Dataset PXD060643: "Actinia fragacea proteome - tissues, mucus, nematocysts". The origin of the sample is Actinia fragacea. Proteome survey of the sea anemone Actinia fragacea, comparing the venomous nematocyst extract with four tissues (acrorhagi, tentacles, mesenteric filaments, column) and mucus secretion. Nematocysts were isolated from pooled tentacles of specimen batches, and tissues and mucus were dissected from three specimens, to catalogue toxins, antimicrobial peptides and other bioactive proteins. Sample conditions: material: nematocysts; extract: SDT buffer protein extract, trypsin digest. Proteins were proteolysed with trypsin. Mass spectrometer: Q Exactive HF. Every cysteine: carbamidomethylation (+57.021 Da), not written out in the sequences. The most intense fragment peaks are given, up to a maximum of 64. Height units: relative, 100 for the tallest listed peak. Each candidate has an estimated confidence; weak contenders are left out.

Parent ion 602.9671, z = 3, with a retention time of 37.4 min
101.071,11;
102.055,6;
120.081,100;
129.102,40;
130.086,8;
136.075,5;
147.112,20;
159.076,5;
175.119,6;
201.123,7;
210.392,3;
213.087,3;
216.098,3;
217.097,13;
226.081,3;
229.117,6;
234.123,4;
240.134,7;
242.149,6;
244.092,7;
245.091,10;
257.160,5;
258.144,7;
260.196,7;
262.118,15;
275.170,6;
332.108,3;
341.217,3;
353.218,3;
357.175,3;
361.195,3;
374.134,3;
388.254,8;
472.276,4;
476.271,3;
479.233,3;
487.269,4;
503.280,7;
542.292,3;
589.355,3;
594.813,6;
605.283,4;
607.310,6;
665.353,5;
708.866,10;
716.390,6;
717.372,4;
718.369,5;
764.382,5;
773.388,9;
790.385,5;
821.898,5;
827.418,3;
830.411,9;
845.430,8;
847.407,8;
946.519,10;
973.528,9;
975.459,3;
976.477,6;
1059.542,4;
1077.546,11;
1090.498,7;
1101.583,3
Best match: FNESDLQKENVDLQK (high, 99%)
Modifications: none | Explained intensity: 70% | Bond coverage: 12 of 14 | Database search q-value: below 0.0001 | Protein: GRIP and coiled-coil domain-containing protein 2-like (LOC116301995, A0A6P8IJG5) | Measured neutral mass: 1805.879 Da
Labelled peaks:
| m/z | ion |
|---|---|
| 120.081 | immonium F |
| 129.102 | y1-H2O |
| 147.112 | y1 |
| 262.118 | b2 |
| 101.071 | immonium Q |
| 245.091 | b2-NH3 |
| 708.866 | y12^2 |
| 973.528 | y8 |
| 773.388 | y13^2 |
| 830.411 | y14^2 |
| 845.430 | y7 |
| 388.254 | y3 |
| 130.086 | y1-NH3 |
| 258.144 | y2-NH3 |
| 503.280 | y4 |
| 244.092 | int. NE |
| 201.123 | int. DL-CO |
| 716.390 | y6 |
| 102.055 | immonium E |
| 275.170 | y2 |
| 242.149 | int. LQ |
| 229.117 | int. DL |
| 665.353 | y11^2 |
| 764.382 | y13-H2O^2 |
| 257.160 | y2-H2O |
| 487.269 | y8^2 |
| 234.123 | a2 |
| 1101.583 | y9 |
| 226.081 | int. NE-H2O |
| 374.134 | b3-NH3 |
| 357.175 | int. DLQ |
| 827.418 | y7-H2O |
| 216.098 | int. NE-CO |
| 332.108 | int. ESD |
| 542.292 | y9-H2O^2 |
Looks chimeric with: KMEEVLSELK (2+), giving y2 260.196, y4 476.271, y5 589.355, b9 1059.542, y9 1077.546